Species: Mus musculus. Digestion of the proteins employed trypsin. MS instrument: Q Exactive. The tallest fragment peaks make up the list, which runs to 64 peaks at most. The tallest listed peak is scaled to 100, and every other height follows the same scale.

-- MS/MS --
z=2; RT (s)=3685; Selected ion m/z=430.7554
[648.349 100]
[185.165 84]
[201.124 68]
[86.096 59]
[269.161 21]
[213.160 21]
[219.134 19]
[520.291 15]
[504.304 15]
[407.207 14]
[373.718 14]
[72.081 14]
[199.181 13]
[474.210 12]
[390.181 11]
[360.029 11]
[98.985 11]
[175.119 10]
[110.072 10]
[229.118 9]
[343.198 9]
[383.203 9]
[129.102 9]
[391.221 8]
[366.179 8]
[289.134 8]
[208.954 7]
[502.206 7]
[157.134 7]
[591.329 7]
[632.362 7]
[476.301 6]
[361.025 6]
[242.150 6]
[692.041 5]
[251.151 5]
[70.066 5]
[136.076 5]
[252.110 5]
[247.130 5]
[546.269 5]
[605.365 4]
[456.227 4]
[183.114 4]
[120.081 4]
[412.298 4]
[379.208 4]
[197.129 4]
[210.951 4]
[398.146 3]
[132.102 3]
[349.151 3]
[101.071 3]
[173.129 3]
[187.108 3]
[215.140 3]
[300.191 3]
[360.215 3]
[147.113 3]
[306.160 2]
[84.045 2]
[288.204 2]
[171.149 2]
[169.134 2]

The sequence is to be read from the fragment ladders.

Precursor at m/z 430.7554 and 2+, hence neutral mass 859.496 Da.

Starting from water plus a proton (19.018), the y series reads from the C-terminus:
y1 175.119: +156.101 = R
y2 306.160: +131.041 = M
y3 407.207: +101.047 = T
y4 520.291: +113.084 = L/I
y5 591.329: +71.038 = A
y6 648.349: +57.020 = G
Intact peptide (MH+) less the final y ion: 212.15 = a gap consistent with L/I + V

What the steps support is <212.15>GALTMR; they leave the rest open. Any L could be I.

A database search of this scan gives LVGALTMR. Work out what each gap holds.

212.15: LV, 212.152 by calculation
Whole peptide: calculated 859.495 Da, measured 859.496.

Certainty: secure
What each peak is: 72.081: V immonium; 86.096: L/I immonium; 175.119: y1+; 185.165: a2+; 197.129: int(LT-H2O); 213.160: b2+; 215.140: int(LT); 242.150: int(GAL); 289.134: y2-NH3+; 306.160: y2+; 343.198: int(GALT); 390.181: y3-NH3+; 407.207: y3+; 520.291: y4+; 591.329: y5+; 648.349: y6+